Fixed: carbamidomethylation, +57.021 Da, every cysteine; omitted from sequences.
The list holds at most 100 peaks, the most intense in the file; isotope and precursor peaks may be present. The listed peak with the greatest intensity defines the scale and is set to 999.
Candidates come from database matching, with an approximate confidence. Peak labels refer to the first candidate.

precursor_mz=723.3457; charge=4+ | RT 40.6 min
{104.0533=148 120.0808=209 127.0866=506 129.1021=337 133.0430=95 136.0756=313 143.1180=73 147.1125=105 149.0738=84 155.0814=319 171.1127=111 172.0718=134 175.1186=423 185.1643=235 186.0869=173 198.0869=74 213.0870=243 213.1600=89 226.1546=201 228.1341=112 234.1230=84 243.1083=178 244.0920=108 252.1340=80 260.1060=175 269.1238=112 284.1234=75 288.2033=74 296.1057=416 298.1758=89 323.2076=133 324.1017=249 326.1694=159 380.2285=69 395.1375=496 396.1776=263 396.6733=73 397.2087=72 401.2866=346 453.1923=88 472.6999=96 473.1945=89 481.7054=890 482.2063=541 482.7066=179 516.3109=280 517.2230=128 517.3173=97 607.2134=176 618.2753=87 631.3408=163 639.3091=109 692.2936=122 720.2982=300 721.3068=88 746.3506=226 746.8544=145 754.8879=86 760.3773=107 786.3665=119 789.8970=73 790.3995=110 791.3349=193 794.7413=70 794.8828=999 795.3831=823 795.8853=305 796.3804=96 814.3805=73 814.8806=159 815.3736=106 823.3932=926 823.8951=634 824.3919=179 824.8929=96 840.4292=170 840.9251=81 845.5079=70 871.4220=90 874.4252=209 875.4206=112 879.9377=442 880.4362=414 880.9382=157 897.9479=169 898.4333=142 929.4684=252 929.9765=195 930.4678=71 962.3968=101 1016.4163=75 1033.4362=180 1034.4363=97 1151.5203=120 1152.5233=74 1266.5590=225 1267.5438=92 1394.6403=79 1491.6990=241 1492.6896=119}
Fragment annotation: 794.8828: y13²⁺; 823.3932: y14²⁺; 795.3831: y13²⁺ isotope; 823.8951: y14²⁺ isotope; 127.0866: internal-GP-CO; 395.1375: b3; 879.9377: y15²⁺; 175.1186: y1; 296.1057: a2; 880.4362: y15²⁺ isotope; 401.2866: y3; 155.0814: internal-GP; 136.0756: immonium Y; 795.8853: y13²⁺ 2nd isotope; 720.2982: b6; 516.3109: y4; 929.4684: y16²⁺; 324.1017: b2; 213.0870: internal-PD; 1491.6990: y12; 185.1643: internal-VI-CO; 746.3506: y12²⁺; 1266.5590: y10; 874.4252: y7; 226.1546: internal-PK; 929.9765: y16²⁺ isotope; 791.3349: b7; 1033.4362: b10; 824.3919: y14²⁺ 2nd isotope; 243.1083: internal-ANG; 607.2134: b5; 186.0869: internal-AN; 631.3408: y5; 814.8806: y14-NH3²⁺; 326.1694: internal-PDI; 880.9382: y15²⁺ 2nd isotope; 746.8544: y12²⁺ isotope; 172.0718: internal-NG; 323.2076: internal-PPK; 1151.5203: y9; 786.3665: y13-NH3²⁺; 1492.6896: y12 isotope; 875.4206: y7 isotope; 228.1341: internal-GAV; 171.1127: internal-AV; 244.0920: internal-NE; 760.3773: y6; 962.3968: b9; 1034.4363: b10 isotope; 517.3173: y4 isotope; 824.8929: y14²⁺ 3rd isotope; 796.3804: y13²⁺ 3rd isotope; 133.0430: a1; 871.4220: y15-NH3²⁺; 213.1600: internal-VI; 721.3068: b6 isotope; 252.1340: internal-GPP; 1394.6403: y11; 1016.4163: b10-NH3; 284.1234: internal-APD; 288.2033: y2; 1152.5233: y9 isotope; 143.1180: internal-AV-CO; 814.3805: y14-H2O²⁺; 397.2087: internal-APDI; 380.2285: internal-GPPK
Suggested sequence: CYAPDIANGAVIGPPKDNYNEDDILR, probability 99%
PTMs: only the fixed ones
Theoretical neutral mass: 2889.3603 Da
Cleavages seen: 21 of 25
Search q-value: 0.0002
From protein: Complement factor H (LOC106595673, A0ABM3CBC1)
Protein's organism: Salmo salar
Residues whose order the peaks leave open: C1-Y2, P4-D5, N8-G9, N18-Y19

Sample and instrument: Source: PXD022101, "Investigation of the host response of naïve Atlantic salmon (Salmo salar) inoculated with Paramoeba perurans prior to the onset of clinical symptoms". The sample analysed here came from Salmo salar. The sample: material: blood serum. The proteins were cleaved with trypsin. Peptides were fragmented with HCD and the spectra were recorded on Q Exactive.